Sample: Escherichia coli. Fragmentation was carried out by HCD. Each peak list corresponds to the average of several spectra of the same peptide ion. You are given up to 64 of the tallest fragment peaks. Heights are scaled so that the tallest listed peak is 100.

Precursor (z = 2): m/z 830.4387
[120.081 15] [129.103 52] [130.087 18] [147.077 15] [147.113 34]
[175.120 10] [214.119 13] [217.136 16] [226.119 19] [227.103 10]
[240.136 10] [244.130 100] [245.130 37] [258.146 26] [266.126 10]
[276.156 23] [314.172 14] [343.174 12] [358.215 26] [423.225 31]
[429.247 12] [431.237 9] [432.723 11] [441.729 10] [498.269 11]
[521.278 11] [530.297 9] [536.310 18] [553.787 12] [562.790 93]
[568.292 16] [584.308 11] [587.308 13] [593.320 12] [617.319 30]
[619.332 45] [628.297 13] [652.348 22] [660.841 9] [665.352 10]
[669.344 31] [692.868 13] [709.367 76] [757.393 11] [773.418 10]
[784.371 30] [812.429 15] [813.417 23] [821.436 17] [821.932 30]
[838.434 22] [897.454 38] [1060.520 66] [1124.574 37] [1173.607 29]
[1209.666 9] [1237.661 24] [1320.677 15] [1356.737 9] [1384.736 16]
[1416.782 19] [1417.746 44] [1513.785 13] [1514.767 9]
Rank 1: ARDIHTSTLELFEK [99%]
Modifications: none | Calculated monoisotopic mass: 1658.8628 Da | Protein: Ribosomal RNA large subunit methyltransferase G (rlmG, P42596) | Residues: 144-157 | Residues whose order the peaks leave open: A1-D3, I4-H5, T6-T8
Peak annotations: b(10)²⁺ = 562.790 | y(1)-H2O = 129.103 | b(11)²⁺ = 619.332 | b(10) = 1124.574 | y(1) = 147.113 | y(3) = 423.225 | precursor-NH3²⁺ = 821.932 | y(2)-H2O = 258.146 | b(11) = 1237.661 | y(2) = 276.156 | y(4) = 536.310 | y(1)-NH3 = 130.087 | precursor-H2O²⁺ = 821.436 | b(12) = 1384.736 | imm(F) = 120.081 | b(12)²⁺ = 692.868 | b(13) = 1513.785 | b(5) = 593.320 | b(3) = 343.174 | b(10)-H2O²⁺ = 553.787 | b(13)²⁺ = 757.393 | b(8)-H2O²⁺ = 432.723 | b(9)²⁺ = 498.269 | b(8)²⁺ = 441.729 | y(5) = 665.352 | a(11) = 1209.666 | a(12) = 1356.737 | y(7)-H2O²⁺ = 431.237 | b(13) iso1 = 1514.767